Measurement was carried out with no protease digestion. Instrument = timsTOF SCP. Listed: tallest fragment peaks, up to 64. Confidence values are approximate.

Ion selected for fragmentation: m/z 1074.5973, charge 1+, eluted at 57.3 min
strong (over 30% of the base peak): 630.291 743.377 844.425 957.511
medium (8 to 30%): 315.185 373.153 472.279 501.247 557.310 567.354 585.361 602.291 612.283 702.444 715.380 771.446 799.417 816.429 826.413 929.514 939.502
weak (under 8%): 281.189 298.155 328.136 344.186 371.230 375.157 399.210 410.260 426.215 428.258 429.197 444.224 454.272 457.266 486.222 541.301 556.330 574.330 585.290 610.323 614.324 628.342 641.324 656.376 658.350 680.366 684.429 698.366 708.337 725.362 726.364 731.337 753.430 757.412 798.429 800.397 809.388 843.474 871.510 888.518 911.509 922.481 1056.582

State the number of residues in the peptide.
A total of 9 residues.

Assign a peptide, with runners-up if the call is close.
1. DAWKELTIV | 0.99

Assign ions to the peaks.
315.185: internal-WK; 344.186: internal-ELT; 371.230: internal-KEL; 373.153: b3; 426.215: internal-WKE-18; 444.224: internal-WKE; 457.266: internal-ELTI; 472.279: internal-KELT; 501.247: b4; 557.310: internal-WKEL; 602.291: a5; 612.283: b5-18; 630.291: b5; 684.429: y6-18; 702.444: y6; 715.380: a6; 725.362: b6-18; 743.377: b6; 816.429: a7; 826.413: b7-18; 844.425: b7; 888.518: y7; 929.514: a8; 939.502: b8-18; 957.511: b8; 1056.582: precursor-18

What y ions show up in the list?
y6 and y7.

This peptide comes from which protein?
tRNA (34-2'-O)-methyltransferase regulator WDR6 (WDR6, Q9NNW5), residues 168 to 176.

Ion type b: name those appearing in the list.
b3, b4, b5, b6, b7 and b8.

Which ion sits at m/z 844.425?
The peak at m/z 844.425 is assigned to b7, which represents the first 7 residues (DAWKELT), charge 1+.